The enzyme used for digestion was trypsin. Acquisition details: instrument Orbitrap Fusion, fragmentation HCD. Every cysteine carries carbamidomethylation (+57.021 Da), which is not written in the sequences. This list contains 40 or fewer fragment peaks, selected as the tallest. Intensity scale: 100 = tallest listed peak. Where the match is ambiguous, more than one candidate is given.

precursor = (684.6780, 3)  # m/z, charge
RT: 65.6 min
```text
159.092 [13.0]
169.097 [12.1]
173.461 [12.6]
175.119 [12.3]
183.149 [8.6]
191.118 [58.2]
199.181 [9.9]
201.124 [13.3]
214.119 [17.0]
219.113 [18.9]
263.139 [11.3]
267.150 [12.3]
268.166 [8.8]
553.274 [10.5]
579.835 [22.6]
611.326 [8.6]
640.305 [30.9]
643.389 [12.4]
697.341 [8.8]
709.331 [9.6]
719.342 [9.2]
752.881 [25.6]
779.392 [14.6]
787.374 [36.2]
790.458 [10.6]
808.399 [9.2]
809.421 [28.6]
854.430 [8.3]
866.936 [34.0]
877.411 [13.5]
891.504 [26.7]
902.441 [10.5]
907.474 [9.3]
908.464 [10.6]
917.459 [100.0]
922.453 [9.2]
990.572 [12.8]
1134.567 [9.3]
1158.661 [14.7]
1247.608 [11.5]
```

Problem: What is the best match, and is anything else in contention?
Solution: AFTDLTRPYSIFSYNTR
Confidence: secure, 99%

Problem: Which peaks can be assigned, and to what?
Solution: 917.459 -> y(15)++ | 191.118 -> a(2) | 787.374 -> y(6) | 866.936 -> y(14)++ | 640.305 -> y(5) | 809.421 -> y(13)++ | 752.881 -> y(12)++ | 219.113 -> b(2) | 201.124 -> int. SI | 175.119 -> y(1) | 1247.608 -> y(10) | 908.464 -> y(15)-H2O++ | 553.274 -> y(4) | 1134.567 -> b(10)-H2O